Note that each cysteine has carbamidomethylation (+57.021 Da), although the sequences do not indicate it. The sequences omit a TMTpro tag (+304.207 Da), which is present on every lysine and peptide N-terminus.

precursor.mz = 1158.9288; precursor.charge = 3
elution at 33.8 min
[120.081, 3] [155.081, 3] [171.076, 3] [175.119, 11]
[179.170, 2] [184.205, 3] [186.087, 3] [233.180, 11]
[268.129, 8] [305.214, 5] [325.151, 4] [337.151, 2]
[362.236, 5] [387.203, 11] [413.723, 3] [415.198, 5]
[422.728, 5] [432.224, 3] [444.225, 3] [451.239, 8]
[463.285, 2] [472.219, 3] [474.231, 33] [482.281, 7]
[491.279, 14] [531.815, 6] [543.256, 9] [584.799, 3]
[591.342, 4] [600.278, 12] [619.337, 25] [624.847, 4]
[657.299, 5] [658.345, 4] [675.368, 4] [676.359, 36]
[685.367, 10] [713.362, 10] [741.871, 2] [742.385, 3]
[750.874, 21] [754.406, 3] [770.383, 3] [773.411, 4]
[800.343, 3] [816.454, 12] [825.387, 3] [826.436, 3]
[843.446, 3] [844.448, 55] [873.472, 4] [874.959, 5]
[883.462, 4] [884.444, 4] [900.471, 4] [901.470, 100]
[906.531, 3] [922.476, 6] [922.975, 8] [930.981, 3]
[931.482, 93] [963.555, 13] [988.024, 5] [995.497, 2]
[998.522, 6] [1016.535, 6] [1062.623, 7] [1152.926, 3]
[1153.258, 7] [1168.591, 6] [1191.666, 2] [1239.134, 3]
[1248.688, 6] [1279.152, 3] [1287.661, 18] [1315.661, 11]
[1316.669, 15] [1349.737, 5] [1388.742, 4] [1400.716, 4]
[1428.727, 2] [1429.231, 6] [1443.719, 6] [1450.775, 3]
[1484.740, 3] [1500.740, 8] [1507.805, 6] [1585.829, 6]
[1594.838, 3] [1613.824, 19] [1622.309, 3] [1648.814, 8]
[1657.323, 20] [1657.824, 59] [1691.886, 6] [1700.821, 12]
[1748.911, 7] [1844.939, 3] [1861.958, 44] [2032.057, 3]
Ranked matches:
* GEQGPAGPP[Oxidation]GFQGLP[Oxidation]GPSGTTGEVGKP[Oxidation]GER	moderate
Fragment annotation: [(175.119, "y1"), (474.231, "y4"), (906.531, "y5"), (963.555, "y6"), (482.281, "y6++"), (1062.623, "y7"), (531.815, "y7++"), (1191.666, "y8"), (1248.688, "y9"), (624.847, "y9++"), (1349.737, "y10"), (675.368, "y10++"), (1450.775, "y11"), (1507.805, "y12"), (754.406, "y12++"), (1594.838, "y13"), (1691.886, "y14"), (1748.911, "y15"), (874.959, "y15++"), (1861.958, "y16"), (931.482, "y16++"), (988.024, "y17++"), (2032.057, "y18"), (1016.535, "y18++"), (1239.134, "y22++"), (1287.661, "y23++"), (1428.727, "y27++"), (362.236, "b1"), (491.279, "b2"), (619.337, "b3"), (676.359, "b4"), (773.411, "b5"), (844.448, "b6"), (901.470, "b7"), (998.522, "b8"), (1168.591, "b10"), (1315.661, "b11"), (1443.719, "b12"), (1500.740, "b13"), (1613.824, "b14"), (1844.939, "y16-NH3"), (922.476, "y16-H2O++"), (922.975, "y16-NH3++"), (1279.152, "y23-NH3++"), (658.345, "b4-H2O"), (826.436, "b6-H2O"), (883.462, "b7-H2O"), (884.444, "b7-NH3"), (463.285, "a2"), (591.342, "a3"), (816.454, "a6"), (873.472, "a7"), (1585.829, "a14"), (1152.926, "prec-H2O+++"), (1153.258, "prec-NH3+++"), (155.081, "int GP"), (171.076, "int P[Oxidation]G"), (186.087, "int QG"), (268.129, "int GPP[Oxidation]"), (325.151, "int GPP[Oxidation]G"), (415.198, "int PP[Oxidation]GF"), (543.256, "int PP[Oxidation]GFQ"), (600.278, "int PP[Oxidation]GFQG"), (120.081, "immonium F"), (305.214, "intact tag"), (1316.669, "b11 13C"), (1429.231, "y27++ 13C")]

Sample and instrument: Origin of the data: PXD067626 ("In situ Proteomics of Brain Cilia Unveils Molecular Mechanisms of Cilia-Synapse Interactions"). Biological source: Mus musculus. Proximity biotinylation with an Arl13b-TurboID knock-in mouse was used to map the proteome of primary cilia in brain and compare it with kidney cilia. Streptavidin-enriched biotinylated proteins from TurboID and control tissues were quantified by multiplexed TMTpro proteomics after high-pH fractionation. Sample conditions: extract: streptavidin-enriched biotinylated proteins; fraction: fraction 5. The digest was prepared with trypsin. For these spectra the fragmentation method was HCD.